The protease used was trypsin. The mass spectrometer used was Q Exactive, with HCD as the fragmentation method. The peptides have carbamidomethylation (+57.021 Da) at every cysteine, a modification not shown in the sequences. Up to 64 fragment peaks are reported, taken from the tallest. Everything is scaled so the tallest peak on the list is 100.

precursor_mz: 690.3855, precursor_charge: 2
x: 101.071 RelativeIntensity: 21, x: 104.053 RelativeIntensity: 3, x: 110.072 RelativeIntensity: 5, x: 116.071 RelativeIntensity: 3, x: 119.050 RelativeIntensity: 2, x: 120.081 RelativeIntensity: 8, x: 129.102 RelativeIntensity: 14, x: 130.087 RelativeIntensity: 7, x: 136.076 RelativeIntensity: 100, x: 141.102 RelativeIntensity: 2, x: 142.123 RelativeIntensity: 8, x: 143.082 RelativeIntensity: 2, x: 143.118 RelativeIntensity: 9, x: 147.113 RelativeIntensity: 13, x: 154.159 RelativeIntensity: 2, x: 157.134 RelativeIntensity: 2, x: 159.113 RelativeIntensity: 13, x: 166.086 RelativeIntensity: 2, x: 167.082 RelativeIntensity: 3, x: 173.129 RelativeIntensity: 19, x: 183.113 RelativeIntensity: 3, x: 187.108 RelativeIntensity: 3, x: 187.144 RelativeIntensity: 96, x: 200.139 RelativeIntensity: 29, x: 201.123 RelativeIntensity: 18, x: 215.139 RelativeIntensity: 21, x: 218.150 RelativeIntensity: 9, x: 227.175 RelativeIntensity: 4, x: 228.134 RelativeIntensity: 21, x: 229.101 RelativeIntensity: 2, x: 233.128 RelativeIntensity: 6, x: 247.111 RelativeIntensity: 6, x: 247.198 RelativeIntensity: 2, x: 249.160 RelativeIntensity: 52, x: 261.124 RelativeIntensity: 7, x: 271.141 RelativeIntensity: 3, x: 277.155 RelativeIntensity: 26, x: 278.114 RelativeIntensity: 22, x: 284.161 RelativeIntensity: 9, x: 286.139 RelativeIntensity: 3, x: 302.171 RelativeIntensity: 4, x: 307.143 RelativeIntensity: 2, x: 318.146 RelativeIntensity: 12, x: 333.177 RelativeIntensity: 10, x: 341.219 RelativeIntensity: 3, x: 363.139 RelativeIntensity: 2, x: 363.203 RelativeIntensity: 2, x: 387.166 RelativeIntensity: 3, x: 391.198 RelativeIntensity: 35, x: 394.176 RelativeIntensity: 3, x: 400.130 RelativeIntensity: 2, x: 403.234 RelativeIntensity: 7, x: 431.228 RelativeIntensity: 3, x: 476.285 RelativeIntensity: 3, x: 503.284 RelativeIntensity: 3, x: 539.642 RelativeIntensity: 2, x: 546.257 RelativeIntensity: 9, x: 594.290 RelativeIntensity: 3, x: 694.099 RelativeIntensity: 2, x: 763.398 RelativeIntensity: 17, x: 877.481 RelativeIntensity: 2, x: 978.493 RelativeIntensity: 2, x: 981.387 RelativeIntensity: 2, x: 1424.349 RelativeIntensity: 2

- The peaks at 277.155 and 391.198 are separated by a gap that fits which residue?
  Observed difference: 114.043. Matching residue: asparagine (N). Residue mass: 114.043.

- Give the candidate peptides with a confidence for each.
  LYNIIPYGIDAK
Chance of being right: 99%

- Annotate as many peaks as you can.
  129.102 y1-H2O; 130.087 y1-NH3; 136.076 imm Y; 147.113 y1; 200.139 y2-H2O; 201.123 y2-NH3; 218.150 y2; 227.175 internal-II; 228.134 internal-NI; 233.128 internal-PY-CO; 249.160 a2; 261.124 internal-PY; 277.155 b2; 278.114 internal-YN; 286.139 internal-GID; 318.146 internal-PYG; 333.177 y3; 341.219 internal-NII; 363.203 a3; 391.198 b3; 431.228 internal-IPYG; 503.284 y5; 546.257 internal-PYGID; 763.398 y7; 877.481 b7